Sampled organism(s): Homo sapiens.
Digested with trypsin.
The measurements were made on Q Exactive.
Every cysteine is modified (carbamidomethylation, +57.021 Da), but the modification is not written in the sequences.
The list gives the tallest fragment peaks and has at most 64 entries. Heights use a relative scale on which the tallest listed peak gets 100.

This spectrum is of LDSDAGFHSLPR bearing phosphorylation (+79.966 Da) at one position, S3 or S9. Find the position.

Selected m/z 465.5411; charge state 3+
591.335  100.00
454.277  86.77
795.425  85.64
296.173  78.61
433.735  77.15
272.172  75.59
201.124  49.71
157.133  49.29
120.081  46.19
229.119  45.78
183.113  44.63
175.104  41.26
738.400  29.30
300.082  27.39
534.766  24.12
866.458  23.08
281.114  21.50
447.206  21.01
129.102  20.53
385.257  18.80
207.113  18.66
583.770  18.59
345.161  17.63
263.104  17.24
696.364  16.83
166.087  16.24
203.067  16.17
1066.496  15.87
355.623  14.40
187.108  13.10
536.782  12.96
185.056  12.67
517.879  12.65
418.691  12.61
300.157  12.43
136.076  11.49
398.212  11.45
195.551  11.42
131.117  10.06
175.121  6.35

So it is S9: LDSDAGFHS[Phospho]LPR. Modification at S9 explains y5^2 at 345.161, y6^2 at 418.691 and y7^2 at 447.206; modification at S3 does not.

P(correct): 0.99
Explained peaks: 175.121 [y1 +R] | 272.172 [y2 +P] | 385.257 [y3 +L] | 345.161 [y5^2 +HS[Phospho]] | 418.691 [y6^2 +F] | 447.206 [y7^2 +G] | 229.119 [b2 +LD] | 454.277 [y4-H3PO4] | 591.335 [y5-H3PO4] | 296.173 [y5-H3PO4^2] | 738.400 [y6-H3PO4] | 795.425 [y7-H3PO4] | 866.458 [y8-H3PO4] | 433.735 [y8-H3PO4^2] | 534.766 [y10-H3PO4^2] | 201.124 [a2] | 185.056 [internal DS-H2O] | 203.067 [internal DS] | 120.081 [immonium F]